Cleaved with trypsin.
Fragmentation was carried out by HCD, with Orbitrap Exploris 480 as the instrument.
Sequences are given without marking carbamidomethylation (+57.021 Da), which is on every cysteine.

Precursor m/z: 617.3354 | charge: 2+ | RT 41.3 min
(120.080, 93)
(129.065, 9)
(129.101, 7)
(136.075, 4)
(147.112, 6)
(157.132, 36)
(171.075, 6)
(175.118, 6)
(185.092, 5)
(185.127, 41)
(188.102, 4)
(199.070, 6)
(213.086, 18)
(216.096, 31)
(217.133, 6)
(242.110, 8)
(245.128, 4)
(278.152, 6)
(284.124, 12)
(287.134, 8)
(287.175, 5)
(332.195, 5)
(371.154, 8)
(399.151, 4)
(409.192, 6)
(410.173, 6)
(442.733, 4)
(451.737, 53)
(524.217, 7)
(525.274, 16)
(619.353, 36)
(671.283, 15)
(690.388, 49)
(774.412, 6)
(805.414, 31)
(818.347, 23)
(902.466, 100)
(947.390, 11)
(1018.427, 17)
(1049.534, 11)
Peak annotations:
m/z 175.118: y1
m/z 619.353: y5
m/z 690.388: y6
m/z 805.414: y7
m/z 902.466: y8
m/z 451.737: y8++
m/z 1049.534: y9
m/z 525.274: y9++
m/z 185.127: b2
m/z 332.195: b3
m/z 442.733: y8-H2O++
m/z 157.132: a2
m/z 185.092: int PD-CO
m/z 213.086: int PD
m/z 217.133: int FP-CO
m/z 245.128: int FP
m/z 284.124: int PDA
m/z 120.080: F immonium
m/z 136.075: Y immonium
ID: ALFPDAPYIAR
Est. probability: 0.99
Modifications: none | Elemental formula: C59H88N14O15 | Calculated mass: 1232.6554 Da | Error: +0.7 ppm | Bonds covered: 6 of 10 | Measured neutral mass: 1232.656 Da | Order not fixed by the main ion series: A1-L2, P7-A10